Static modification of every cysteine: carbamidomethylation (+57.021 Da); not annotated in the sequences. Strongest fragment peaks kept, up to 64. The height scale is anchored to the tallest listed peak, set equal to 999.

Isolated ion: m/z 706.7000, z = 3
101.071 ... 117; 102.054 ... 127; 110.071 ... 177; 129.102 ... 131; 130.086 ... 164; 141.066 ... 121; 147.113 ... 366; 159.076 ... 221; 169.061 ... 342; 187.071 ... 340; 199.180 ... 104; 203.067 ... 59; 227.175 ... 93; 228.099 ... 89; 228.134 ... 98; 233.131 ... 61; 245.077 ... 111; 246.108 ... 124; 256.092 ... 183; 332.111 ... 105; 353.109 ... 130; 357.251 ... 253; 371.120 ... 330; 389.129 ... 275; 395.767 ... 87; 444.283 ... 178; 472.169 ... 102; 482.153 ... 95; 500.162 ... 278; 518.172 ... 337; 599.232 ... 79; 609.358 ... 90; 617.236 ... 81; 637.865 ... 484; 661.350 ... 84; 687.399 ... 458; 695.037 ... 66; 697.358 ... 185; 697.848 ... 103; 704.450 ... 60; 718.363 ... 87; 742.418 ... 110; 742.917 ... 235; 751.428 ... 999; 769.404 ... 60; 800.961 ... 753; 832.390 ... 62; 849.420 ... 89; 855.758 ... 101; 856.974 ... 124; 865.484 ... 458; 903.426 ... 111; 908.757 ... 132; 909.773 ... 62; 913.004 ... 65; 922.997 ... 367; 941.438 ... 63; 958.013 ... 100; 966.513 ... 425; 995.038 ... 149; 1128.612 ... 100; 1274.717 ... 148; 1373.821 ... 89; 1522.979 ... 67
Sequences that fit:
1. (ac)-SGSDEVQVGQQRTFISPIK (99%)
Modified residues: acetylation on the N-terminus | Formula: C91H148N26O32 | Error: +1.4 ppm | Explained intensity: 76% | Bonds covered: 11 of 18 | Protein: Complement C3 (C3, P01024) | Protein positions: 1571-1589 | Protein's organism: Homo sapiens
Peak labels:
mz,ion
147.113,y(1)
357.251,y(3)
444.283,y(4)
609.358,y(10)(2+)
1274.717,y(11)
637.865,y(11)(2+)
687.399,y(12)(2+)
751.428,y(13)(2+)
800.961,y(14)(2+)
865.484,y(15)(2+)
922.997,y(16)(2+)
966.513,y(17)(2+)
187.071,b(2)
389.129,b(4)
518.172,b(5)
617.236,b(6)
129.102,y(1)-18
130.086,y(1)-17
742.418,y(13)-18(2+)
742.917,y(13)-17(2+)
856.974,y(15)-17(2+)
169.061,b(2)-18
256.092,b(3)-18
371.120,b(4)-18
500.162,b(5)-18
599.232,b(6)-18
102.054,a(1)
159.076,a(2)
246.108,a(3)
203.067,SD internal
228.134,VQ internal
245.077,DE internal
332.111,SDE internal
101.071,imm Q

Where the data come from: The sample comes from Homo sapiens. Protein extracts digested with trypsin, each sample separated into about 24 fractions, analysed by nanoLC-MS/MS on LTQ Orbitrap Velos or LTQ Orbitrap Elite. The digestion used trypsin. Ion dissociation was performed by HCD.